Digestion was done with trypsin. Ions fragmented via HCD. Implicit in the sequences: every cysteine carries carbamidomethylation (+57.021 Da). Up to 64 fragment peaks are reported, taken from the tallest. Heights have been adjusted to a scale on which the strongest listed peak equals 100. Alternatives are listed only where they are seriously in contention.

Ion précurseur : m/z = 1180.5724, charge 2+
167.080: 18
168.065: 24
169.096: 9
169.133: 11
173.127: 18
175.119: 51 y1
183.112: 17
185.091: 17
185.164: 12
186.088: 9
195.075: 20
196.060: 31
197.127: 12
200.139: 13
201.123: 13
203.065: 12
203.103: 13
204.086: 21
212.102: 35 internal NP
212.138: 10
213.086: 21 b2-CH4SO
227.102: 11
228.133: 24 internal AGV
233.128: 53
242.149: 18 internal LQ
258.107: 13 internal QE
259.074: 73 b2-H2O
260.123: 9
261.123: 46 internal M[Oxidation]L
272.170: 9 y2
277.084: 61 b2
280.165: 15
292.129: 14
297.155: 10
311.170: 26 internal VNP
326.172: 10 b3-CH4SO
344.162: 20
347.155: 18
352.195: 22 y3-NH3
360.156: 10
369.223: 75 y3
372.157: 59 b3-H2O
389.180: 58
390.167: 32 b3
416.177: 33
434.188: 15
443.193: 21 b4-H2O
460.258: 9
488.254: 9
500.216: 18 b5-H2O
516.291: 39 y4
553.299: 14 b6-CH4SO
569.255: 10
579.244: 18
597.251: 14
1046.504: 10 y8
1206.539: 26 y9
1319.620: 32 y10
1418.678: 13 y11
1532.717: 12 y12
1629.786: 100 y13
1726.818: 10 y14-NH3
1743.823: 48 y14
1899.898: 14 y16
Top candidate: EM[Oxidation]LAGVNPNVICCLQEFPPR
Probability: 90%
Modifications: oxidation on M2
Calculated mass: 2359.1123 Da
Mass error: +7.6 ppm
Cleavages seen: 14 of 19
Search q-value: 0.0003
Observed mass: 2359.130 Da